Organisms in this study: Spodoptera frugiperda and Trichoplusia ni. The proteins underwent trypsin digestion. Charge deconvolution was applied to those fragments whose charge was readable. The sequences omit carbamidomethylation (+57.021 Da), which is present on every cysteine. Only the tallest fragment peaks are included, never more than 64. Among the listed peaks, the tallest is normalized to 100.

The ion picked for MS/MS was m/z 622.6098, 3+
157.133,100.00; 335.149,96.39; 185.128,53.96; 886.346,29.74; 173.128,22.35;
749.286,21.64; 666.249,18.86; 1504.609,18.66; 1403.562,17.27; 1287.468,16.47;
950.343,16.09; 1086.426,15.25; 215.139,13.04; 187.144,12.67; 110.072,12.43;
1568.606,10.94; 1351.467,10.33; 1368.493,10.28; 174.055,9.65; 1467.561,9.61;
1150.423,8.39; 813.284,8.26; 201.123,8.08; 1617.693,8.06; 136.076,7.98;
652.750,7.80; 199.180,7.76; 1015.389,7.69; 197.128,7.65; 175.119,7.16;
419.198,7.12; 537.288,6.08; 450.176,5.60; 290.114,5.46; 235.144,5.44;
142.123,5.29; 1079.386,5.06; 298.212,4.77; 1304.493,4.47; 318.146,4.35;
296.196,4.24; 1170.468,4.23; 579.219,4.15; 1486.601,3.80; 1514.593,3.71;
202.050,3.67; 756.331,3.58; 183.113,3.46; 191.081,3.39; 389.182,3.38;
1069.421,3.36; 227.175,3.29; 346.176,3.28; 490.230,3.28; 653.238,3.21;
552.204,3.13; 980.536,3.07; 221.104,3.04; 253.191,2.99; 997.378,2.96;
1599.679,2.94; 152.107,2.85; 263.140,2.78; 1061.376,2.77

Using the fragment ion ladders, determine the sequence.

Precursor at m/z 622.6098 and 3+, hence neutral mass 1864.808 Da.

y series read C-terminus first; origin at water plus a proton (19.018):
y1 175.119: +156.101 = R
y2 335.149: +160.030 = C(+57.02)
y3 450.176: +115.027 = D
y4 579.219: +129.043 = E
y5 666.249: +87.030 = S
y6 813.284: +147.035 = M(+15.99)
y7 950.343: +137.059 = H
y8 1079.386: +129.043 = E
y9 1150.423: +71.037 = A
y? 1368.493: +218.070 = a gap that fits A + M(+15.99), or M + S (order open)
y? 1467.561: +99.068 = V
y? 1568.606: +101.045 = T
Step from the final y ion to the whole peptide (MH+): 297.21 = a gap, not read here

Reading from the N-terminal end, the b series starts at a proton (1.007):
b2 185.128: +184.121 = a gap that fits A + L/I (order open)
b3 298.212: +113.084 = L/I

These steps get as far as [184.121]LTV[218.070]AEHM(ox)SEDCR, leaving the gaps open. L = Leu or Ile.

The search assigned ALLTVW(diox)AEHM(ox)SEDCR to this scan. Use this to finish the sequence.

184.121 = AL (calculated 184.121)
218.070 = W(diox) (calculated 218.069)
Its calculated mass is 1864.808 Da, and the precursor gives 1864.808.

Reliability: 0.90
Marked peaks:
110.072 → imm(H)
157.133 → a2+
173.128 → internal-TV-CO
175.119 → y1+
183.113 → internal-TV-H2O
185.128 → b2+
187.144 → internal-LT-CO
197.128 → internal-LT-H2O
199.180 → internal-LL-CO
201.123 → internal-TV
215.139 → internal-LT
227.175 → internal-LL
290.114 → y4++
298.212 → b3+
318.146 → internal-VW(diox)
335.149 → y2+
389.182 → internal-VW(diox)A
450.176 → y3+
490.230 → internal-TVW(diox)A
579.219 → y4+
666.249 → y5+
749.286 → y6-CH4SO+
813.284 → y6+
886.346 → y7-CH4SO+
950.343 → y7+
1015.389 → y8-CH4SO+
1061.376 → y8-H2O+
1079.386 → y8+
1086.426 → y9-CH4SO+
1150.423 → y9+
1304.493 → y10-CH4SO+
1351.467 → y10-NH3+
1368.493 → y10+
1403.562 → y11-CH4SO+
1467.561 → y11+
1504.609 → y12-CH4SO+
1568.606 → y12+
1617.693 → y13-CH4SO+